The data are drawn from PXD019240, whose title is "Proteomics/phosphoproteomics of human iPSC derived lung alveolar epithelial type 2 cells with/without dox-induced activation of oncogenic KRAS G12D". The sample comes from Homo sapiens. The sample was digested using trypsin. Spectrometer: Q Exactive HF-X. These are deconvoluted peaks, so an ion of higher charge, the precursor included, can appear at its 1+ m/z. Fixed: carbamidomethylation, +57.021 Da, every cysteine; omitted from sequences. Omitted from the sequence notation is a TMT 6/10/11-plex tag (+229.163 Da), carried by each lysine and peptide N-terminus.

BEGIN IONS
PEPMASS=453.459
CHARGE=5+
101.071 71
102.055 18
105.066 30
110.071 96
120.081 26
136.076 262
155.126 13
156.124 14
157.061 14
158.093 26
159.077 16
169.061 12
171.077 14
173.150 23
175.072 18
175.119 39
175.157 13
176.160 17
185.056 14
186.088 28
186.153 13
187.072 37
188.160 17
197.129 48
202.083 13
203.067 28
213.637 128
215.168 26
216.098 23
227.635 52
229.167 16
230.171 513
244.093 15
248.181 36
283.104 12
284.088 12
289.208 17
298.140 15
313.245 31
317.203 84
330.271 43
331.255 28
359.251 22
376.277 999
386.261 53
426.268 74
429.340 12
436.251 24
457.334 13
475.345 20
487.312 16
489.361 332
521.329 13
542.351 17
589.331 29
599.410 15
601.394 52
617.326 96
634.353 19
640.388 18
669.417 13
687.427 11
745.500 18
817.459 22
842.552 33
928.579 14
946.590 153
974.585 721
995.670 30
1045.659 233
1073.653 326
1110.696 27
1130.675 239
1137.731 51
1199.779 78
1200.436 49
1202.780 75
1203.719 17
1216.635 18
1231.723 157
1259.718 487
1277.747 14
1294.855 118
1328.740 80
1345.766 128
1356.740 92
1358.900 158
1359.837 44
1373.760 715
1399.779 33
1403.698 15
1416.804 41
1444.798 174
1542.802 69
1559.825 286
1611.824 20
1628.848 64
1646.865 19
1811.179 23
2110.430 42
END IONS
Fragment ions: {"y1": 376.277, "y2": 489.361, "b1": 317.203, "b2 2+": 227.635, "b3": 617.326, "b4": 974.585, "b5": 1073.653, "b6": 1130.675, "b7": 1259.718, "b8": 1373.760, "b9": 1444.798, "b10": 1559.825, "b11": 1646.865, "y1-NH3": 359.251, "y3-H2O": 599.410, "y4-NH3": 687.427, "b2-H2O": 436.251, "b8-NH3": 1356.740, "b10-NH3": 1542.802, "b11-H2O": 1628.848, "a1": 289.208, "a2": 426.268, "a3": 589.331, "a4": 946.590, "a5": 1045.659, "a7": 1231.723, "a8": 1345.766, "a9": 1416.804, "NA-CO internal": 158.093, "GE-CO internal": 159.077, "GE-H2O internal": 169.061, "DS-CO internal": 175.072, "DS-H2O internal": 185.056, "NA internal": 186.088, "GE internal": 187.072, "DS internal": 203.067, "SQ internal": 216.098, "EN internal": 244.093, "KV-CO internal": 429.340, "KV internal": 457.334, "YK internal": 521.329, "imm. Q": 101.071, "imm. E": 102.055, "imm. H": 110.071, "imm. Y": 136.076, "tag ion": 230.171}
Shortlist:
  SHYKVGENADSQIK - 99%
Share of listed intensity explained: 79%
Backbone bonds with an ion: 13 of 13
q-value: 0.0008
Precursor neutral mass: 2262.259 Da
Order not shown by the fragments: none